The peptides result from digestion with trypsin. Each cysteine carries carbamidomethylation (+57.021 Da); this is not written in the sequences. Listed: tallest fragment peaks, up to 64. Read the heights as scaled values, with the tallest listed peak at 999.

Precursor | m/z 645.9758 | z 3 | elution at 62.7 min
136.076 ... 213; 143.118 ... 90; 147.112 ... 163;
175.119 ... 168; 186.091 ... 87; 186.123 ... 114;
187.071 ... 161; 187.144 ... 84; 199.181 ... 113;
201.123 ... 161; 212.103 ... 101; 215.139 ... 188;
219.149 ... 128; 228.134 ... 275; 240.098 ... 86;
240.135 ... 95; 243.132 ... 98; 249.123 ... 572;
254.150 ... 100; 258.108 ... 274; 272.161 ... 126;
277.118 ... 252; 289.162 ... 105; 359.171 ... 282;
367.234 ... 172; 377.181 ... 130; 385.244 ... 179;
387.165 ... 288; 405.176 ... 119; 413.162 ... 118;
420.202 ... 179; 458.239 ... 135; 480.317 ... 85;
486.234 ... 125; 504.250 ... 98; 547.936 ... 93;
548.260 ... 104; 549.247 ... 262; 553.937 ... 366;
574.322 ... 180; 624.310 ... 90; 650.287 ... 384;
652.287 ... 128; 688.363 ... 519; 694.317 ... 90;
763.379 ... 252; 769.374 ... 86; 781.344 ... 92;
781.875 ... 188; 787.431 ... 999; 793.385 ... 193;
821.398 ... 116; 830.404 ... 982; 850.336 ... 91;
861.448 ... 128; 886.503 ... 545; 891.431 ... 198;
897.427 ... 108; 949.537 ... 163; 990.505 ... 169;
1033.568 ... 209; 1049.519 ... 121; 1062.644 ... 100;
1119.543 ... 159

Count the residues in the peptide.
The peptide has 17 residues.

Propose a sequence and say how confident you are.
FEPGEEKEVQLTEMGGR (0.99)

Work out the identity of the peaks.
830.40 is y15 2+ | 249.12 is a2 | 650.29 is y6 | 553.94 is y15 3+ | 549.25 is y5 | 763.38 is y7 | 277.12 is b2 | 891.43 is y8 | 781.88 is y14 2+ | 420.20 is y4 | 990.51 is y9 | 175.12 is y1 | 1119.54 is y10 | 821.40 is y15-H2O 2+ | 289.16 is y3